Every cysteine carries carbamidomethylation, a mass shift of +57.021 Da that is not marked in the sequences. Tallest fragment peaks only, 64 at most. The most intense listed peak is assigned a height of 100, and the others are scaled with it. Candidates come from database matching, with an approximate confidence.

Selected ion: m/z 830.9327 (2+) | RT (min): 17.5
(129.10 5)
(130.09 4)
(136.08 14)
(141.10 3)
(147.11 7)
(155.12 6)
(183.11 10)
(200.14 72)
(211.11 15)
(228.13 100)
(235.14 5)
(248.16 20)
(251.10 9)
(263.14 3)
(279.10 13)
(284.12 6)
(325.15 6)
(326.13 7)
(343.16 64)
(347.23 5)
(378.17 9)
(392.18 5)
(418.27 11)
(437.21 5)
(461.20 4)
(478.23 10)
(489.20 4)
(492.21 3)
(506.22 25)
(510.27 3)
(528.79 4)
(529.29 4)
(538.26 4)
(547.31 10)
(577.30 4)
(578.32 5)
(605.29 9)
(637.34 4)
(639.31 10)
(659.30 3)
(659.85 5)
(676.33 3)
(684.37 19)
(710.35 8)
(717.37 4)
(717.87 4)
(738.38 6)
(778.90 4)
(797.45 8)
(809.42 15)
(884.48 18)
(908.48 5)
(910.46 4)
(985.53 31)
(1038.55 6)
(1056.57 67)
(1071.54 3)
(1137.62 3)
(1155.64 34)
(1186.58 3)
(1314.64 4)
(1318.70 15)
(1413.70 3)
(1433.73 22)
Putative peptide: NLDYVATSIHEAVTK
Probability correct: 99%
Also possible: none found
Theoretical neutral mass: 1659.8468 Da | Bond coverage: 13 of 14 | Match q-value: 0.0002 | From protein: Aspartate aminotransferase, cytoplasmic (Got1, P05201) | Protein positions: 397-411
Identified fragments:
(129.10 5) = y1-H2O
(130.09 4) = y1-NH3
(136.08 14) = Y immonium
(141.10 3) = ?
(147.11 7) = y1
(155.12 6) = ?
(183.11 10) = ?
(200.14 72) = a2
(211.11 15) = b2-NH3
(228.13 100) = b2
(235.14 5) = internal-YV-CO
(248.16 20) = y2
(251.10 9) = internal-DY-CO
(263.14 3) = internal-YV
(279.10 13) = internal-DY
(284.12 6) = ?
(325.15 6) = b3-H2O
(326.13 7) = b3-NH3
(343.16 64) = b3
(347.23 5) = y3
(378.17 9) = internal-DYV
(392.18 5) = internal-LDY
(418.27 11) = y4
(437.21 5) = internal-HEAV
(461.20 4) = ?
(478.23 10) = a4
(489.20 4) = b4-NH3
(492.21 3) = ?
(506.22 25) = b4
(510.27 3) = ?
(528.79 4) = y10++
(529.29 4) = y5-H2O
(538.26 4) = ?
(547.31 10) = y5
(577.30 4) = a5
(578.32 5) = y11++
(605.29 9) = b5
(637.34 4) = ?
(639.31 10) = ?
(659.30 3) = b6-NH3
(659.85 5) = y12++
(676.33 3) = b6
(684.37 19) = y6
(710.35 8) = ?
(717.37 4) = y13++
(717.87 4) = y13++ M+1
(738.38 6) = ?
(778.90 4) = ?
(797.45 8) = y7
(809.42 15) = ?
(884.48 18) = y8
(908.48 5) = ?
(910.46 4) = ?
(985.53 31) = y9
(1038.55 6) = y10-H2O
(1056.57 67) = y10
(1071.54 3) = ?
(1137.62 3) = y11-H2O
(1155.64 34) = y11
(1186.58 3) = ?
(1314.64 4) = b12
(1318.70 15) = y12
(1413.70 3) = b13
(1433.73 22) = y13

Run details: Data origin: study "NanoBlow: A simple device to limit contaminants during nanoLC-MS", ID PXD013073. Species of origin: Mus musculus. The study tests a simple gas-curtain device (NanoBlow) that keeps contaminant ions out of the mass spectrometer inlet during nanoLC-MS. A mouse brain tryptic digest was injected repeatedly at two peptide loads to follow contaminant build-up and peptide identifications over many injections. Sample details: material: brain tryptic digest; dose: 500 ng peptide injected. Enzyme used for proteolysis: trypsin. Instrument: Q Exactive (fragmentation by HCD).